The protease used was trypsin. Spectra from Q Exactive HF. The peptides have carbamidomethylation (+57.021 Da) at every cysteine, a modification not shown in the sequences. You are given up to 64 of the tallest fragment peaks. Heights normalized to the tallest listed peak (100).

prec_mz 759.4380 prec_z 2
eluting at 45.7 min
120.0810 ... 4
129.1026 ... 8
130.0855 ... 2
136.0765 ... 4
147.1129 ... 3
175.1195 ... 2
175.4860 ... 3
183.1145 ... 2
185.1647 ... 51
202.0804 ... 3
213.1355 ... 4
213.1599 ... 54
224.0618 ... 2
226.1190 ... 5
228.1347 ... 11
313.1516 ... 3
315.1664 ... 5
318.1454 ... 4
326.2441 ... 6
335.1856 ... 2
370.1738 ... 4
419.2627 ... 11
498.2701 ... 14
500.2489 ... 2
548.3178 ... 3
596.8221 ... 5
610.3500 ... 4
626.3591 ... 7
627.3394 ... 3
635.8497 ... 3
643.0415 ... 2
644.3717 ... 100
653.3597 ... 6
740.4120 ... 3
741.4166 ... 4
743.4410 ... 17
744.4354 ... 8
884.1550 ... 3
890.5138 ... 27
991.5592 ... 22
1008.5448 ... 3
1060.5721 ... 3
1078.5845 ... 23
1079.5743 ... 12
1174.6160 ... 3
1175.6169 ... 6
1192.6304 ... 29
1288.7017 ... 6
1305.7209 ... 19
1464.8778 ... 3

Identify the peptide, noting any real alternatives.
{"LVLNSTFVPQSGKK": "99%"}

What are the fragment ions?
120.0810 [imm F] | 129.1026 [y1-H2O] | 130.0855 [y1-NH3] | 147.1129 [y1] | 185.1647 [a2] | 202.0804 [internal NS] | 213.1599 [b2] | 226.1190 [internal PQ] | 228.1347 [internal LN] | 313.1516 [internal PQS] | 315.1664 [internal LNS] | 326.2441 [b3] | 370.1738 [internal PQSG] | 419.2627 [y4] | 498.2701 [internal PQSGK] | 596.8221 [y11²⁺] | 610.3500 [b6-H2O] | 626.3591 [y6-H2O] | 627.3394 [y6-NH3] | 644.3717 [y6] | 653.3597 [y12²⁺] | 743.4410 [y7] | 890.5138 [y8] | 991.5592 [y9] | 1060.5721 [y10-H2O] | 1078.5845 [y10] | 1174.6160 [y11-H2O] | 1175.6169 [y11-NH3] | 1192.6304 [y11] | 1288.7017 [y12-NH3] | 1305.7209 [y12]

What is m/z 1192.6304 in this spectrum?
You are looking at y11 at m/z 1192.6304, which corresponds to the last 11 residues (NSTFVPQSGKK), charge 1+.